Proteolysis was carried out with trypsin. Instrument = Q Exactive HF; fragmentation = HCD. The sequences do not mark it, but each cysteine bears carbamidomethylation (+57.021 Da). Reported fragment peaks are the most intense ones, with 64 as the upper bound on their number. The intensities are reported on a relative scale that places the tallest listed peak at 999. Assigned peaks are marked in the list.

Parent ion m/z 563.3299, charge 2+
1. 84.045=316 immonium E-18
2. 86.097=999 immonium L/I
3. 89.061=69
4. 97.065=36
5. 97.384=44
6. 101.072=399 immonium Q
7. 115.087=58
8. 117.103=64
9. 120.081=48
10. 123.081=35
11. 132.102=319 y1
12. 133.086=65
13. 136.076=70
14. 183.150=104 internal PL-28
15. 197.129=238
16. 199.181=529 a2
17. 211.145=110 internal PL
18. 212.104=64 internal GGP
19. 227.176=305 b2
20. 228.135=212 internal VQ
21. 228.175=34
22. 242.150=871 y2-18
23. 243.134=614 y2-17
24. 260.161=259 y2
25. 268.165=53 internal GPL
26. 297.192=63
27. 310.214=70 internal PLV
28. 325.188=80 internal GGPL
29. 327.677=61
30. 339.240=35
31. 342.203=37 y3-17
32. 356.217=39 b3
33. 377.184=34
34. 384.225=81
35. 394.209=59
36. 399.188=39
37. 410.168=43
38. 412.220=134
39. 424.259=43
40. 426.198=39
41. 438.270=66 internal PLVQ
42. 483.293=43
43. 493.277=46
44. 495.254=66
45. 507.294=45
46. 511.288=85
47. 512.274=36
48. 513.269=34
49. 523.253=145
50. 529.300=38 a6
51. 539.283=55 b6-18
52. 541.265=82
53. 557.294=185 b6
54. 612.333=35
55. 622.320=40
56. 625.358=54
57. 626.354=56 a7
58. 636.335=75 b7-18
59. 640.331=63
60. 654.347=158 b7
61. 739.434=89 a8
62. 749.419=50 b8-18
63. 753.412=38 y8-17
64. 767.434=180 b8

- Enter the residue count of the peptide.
  11 amino acid residues.

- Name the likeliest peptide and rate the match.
  LLESGGPLVQL (prob. 0.99)

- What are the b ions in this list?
  b2, b3, b6, b7 and b8.

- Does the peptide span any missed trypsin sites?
  Zero missed sites.